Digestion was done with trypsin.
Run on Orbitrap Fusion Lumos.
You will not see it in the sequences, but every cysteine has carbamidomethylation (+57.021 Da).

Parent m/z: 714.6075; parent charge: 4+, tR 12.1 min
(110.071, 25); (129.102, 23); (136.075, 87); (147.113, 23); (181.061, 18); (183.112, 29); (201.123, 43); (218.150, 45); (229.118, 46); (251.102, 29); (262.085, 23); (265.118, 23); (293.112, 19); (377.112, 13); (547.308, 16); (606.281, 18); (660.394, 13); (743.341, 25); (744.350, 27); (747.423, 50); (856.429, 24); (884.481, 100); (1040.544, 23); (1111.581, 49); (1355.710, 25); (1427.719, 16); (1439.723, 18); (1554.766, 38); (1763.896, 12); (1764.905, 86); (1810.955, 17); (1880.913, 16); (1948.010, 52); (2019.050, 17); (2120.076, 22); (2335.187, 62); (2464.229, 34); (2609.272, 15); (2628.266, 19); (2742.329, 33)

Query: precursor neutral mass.
Take the m/z, subtract 1.00728, multiply what remains by 4, and you get 2854.401 Da.

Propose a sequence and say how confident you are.
LDYESQTAHDNLLTEQIHSLSIEAK [99%]

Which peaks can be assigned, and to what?
110.071 is immonium H | 129.102 is y1-H2O+ | 136.075 is immonium Y | 147.113 is y1+ | 201.123 is a2+ | 218.150 is y2+ | 229.118 is b2+ | 265.118 is YE-CO internal | 293.112 is YE internal | 547.308 is y5+ | 660.394 is y6+ | 747.423 is y7+ | 884.481 is y8+ | 1355.710 is y12+ | 1810.955 is y16+ | 1948.010 is y17+ | 2019.050 is y18+ | 2335.187 is y21+ | 2464.229 is y22+ | 2609.272 is y23-H2O+ | 2742.329 is y24+

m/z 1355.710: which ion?
m/z 1355.710 represents y12+, namely the last 12 residues (TEQIHSLSIEAK), charge 1+.

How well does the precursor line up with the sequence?
We calculate m/z 714.6069, so the error is +0.8 ppm.

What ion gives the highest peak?
The peak at m/z 884.481 is y8+: the last 8 residues (HSLSIEAK), charge 1+.

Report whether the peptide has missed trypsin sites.
None.